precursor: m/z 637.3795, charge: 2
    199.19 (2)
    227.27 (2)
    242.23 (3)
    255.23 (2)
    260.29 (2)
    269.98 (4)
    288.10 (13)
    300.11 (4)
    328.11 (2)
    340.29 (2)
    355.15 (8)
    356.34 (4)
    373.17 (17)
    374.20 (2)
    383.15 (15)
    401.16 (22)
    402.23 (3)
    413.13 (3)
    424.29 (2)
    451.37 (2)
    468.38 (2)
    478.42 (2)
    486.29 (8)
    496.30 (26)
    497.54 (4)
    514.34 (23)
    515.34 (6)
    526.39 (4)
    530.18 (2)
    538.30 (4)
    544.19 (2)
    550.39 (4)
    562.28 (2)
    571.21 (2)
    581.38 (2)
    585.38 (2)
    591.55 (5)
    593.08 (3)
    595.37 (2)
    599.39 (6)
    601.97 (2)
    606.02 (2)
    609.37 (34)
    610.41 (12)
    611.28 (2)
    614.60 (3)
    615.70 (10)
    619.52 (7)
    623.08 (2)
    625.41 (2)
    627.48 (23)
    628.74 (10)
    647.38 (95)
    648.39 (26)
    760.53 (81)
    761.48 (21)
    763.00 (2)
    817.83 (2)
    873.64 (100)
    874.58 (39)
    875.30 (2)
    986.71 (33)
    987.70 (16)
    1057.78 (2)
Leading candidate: TN(deam)AILLPYVIR
Probability correct: 95%
Lower-ranked matches: -
Modified residues: deamidation on N2; Formula: C60H100N14O16; Theoretical neutral mass: 1272.7442 Da; Error: +0.2 ppm
Interpreted peaks: {"199.19": "b2-H2O", "288.10": "b3", "373.17": "a4", "383.15": "b4-H2O", "401.16": "b4", "402.23": "b4 M+1", "486.29": "a5", "496.30": "b5-H2O", "514.34": "b5", "515.34": "b5 M+1", "550.39": "y4", "599.39": "a6", "609.37": "b6-H2O", "627.48": "b6", "628.74": "prec-H2O^2", "647.38": "y5", "648.39": "y5 M+1", "760.53": "y6", "761.48": "y6 M+1", "873.64": "y7", "874.58": "y7 M+1", "986.71": "y8", "987.70": "y8 M+1", "1057.78": "y9"}

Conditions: Experimental condition: organism: Homo sapiens; material: ancient dental calculus; protein fraction: insoluble (GuHCl). Cleaved with trypsin. Low-resolution MS/MS; allow 0.5 m/z on fragment masses.